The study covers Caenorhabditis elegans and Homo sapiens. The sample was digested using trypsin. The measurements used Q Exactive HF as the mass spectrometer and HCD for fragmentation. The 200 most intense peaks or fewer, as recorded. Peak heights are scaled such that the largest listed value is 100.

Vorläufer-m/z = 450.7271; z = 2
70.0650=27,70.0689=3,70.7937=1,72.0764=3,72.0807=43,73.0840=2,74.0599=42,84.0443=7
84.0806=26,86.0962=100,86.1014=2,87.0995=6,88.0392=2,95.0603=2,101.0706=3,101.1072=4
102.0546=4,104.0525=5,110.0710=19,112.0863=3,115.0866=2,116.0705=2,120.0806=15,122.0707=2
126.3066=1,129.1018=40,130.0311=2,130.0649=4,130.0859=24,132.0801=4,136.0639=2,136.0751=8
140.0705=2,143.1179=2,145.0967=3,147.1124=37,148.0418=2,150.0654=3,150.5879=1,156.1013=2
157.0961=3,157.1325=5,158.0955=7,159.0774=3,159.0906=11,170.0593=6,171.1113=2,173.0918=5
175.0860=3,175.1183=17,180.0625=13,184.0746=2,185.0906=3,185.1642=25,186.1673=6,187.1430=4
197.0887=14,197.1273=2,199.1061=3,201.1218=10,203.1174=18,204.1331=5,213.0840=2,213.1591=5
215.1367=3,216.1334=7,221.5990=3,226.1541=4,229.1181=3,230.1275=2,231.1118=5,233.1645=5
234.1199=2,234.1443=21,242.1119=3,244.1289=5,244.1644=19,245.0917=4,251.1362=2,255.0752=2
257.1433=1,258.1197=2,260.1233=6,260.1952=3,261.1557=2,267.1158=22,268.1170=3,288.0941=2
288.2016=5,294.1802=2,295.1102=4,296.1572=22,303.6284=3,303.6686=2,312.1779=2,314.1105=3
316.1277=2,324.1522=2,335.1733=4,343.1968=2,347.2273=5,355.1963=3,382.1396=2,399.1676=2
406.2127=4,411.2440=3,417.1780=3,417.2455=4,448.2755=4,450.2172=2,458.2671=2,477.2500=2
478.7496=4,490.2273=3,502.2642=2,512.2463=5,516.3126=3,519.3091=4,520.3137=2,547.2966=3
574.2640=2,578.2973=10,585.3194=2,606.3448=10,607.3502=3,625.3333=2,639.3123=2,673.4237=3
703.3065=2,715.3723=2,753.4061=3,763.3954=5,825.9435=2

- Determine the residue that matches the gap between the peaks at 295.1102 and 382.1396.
  The spacing comes out at 87.0294. That corresponds to serine (S), residue mass 87.0320.

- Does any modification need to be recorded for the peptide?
  Yes, namely oxidation on M1.

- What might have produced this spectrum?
  M[+15.9949]FSATLSK
Estimated confidence: confident, 99%

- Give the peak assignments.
  74.0599 [immonium T]; 84.0806 [immonium K-NH3]; 86.0962 [immonium L/I]; 87.0995 [immonium L/I iso1]; 101.1072 [immonium K]; 104.0525 [immonium M]; 120.0806 [immonium F]; 129.1018 [y1-H2O]; 130.0859 [y1-NH3]; 147.1124 [y1]; 216.1334 [y2-H2O]; 231.1118 [b2-CH4SO]; 234.1443 [y2]; 242.1119 [internal SAT-H2O]; 260.1233 [internal SAT]; 267.1158 [a2]; 268.1170 [a2 iso1]; 295.1102 [b2]; 347.2273 [y3]; 382.1396 [b3]; 448.2755 [y4]; 490.2273 [b5-CH4SO]; 519.3091 [y5]; 520.3137 [y5 iso1]; 606.3448 [y6]; 607.3502 [y6 iso1]; 753.4061 [y7]